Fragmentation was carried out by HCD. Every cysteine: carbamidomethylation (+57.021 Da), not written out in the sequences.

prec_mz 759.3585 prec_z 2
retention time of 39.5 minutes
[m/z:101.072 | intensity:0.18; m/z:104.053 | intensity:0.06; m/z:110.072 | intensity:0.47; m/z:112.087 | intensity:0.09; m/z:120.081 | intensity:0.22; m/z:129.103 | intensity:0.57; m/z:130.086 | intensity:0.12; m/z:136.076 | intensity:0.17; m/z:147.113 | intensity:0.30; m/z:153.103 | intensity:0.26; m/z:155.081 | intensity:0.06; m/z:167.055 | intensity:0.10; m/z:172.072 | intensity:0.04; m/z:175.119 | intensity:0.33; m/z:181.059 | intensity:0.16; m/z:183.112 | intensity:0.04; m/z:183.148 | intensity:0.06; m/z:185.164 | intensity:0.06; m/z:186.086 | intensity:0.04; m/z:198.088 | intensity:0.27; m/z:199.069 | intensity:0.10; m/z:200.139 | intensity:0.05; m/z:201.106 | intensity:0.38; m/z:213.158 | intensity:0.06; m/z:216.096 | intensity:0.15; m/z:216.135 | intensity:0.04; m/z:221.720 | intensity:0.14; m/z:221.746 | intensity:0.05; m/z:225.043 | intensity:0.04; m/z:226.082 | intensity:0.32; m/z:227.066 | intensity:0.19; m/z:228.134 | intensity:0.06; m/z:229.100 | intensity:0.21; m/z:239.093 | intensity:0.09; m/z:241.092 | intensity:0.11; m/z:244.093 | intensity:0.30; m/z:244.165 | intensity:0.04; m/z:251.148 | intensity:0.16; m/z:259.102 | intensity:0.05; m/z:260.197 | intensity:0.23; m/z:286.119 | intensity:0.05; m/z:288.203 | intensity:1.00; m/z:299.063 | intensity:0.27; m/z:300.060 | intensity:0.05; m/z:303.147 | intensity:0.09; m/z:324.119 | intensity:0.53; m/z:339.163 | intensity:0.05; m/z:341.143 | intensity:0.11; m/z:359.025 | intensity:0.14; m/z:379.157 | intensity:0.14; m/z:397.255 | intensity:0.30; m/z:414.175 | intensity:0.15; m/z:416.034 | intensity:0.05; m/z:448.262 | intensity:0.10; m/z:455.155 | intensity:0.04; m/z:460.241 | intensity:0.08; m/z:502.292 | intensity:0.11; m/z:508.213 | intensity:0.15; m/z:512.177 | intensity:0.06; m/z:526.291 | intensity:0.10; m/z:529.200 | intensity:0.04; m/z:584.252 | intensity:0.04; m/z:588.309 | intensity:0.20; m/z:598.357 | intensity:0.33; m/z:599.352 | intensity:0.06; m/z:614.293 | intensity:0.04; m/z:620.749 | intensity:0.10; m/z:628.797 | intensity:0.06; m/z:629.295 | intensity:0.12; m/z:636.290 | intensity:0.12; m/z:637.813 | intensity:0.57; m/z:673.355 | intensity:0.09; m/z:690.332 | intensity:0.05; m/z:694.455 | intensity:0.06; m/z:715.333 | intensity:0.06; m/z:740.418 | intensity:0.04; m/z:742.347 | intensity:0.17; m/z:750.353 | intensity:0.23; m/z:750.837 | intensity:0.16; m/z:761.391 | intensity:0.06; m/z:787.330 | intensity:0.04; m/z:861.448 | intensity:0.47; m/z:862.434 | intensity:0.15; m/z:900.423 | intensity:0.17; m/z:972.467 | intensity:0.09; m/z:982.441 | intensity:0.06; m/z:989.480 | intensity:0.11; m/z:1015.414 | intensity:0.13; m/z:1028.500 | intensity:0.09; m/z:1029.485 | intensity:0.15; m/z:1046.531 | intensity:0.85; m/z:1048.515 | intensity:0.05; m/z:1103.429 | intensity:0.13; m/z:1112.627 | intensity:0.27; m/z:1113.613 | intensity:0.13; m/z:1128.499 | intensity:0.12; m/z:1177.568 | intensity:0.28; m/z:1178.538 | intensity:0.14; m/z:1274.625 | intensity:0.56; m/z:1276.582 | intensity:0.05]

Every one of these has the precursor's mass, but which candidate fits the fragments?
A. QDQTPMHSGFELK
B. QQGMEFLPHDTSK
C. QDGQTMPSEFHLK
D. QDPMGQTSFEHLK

D, peptide QDPMGQTSFEHLK. Matched b and y ions stand at 5 for A, 1 for B, 7 for C and 12 for D.

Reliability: almost certain, 99%
Peaks accounted for: 101.072 -> a(1) | 104.053 -> M immonium | 110.072 -> H immonium | 120.081 -> F immonium | 129.103 -> y(1)-18 | 130.086 -> y(1)-17 | 147.113 -> y(1) | 186.086 -> int. GQ | 201.106 -> int. PM-28 | 216.096 -> a(2) | 226.082 -> b(2)-18 | 227.066 -> b(2)-17 | 229.100 -> int. PM | 244.093 -> b(2) | 260.197 -> y(2) | 324.119 -> b(3)-17 | 341.143 -> b(3) | 397.255 -> y(3) | 414.175 -> int. FEH | 455.155 -> b(4)-17 | 512.177 -> b(5)-17 | 526.291 -> y(4) | 529.200 -> b(5) | 620.749 -> b(11)-18^2+ | 629.295 -> y(11)-17^2+ | 637.813 -> y(11)^2+ | 750.353 -> parent-18^2+ | 750.837 -> parent-17^2+ | 861.448 -> y(7) | 972.467 -> y(8)-17 | 1046.531 -> y(9) | 1177.568 -> y(10) | 1274.625 -> y(11)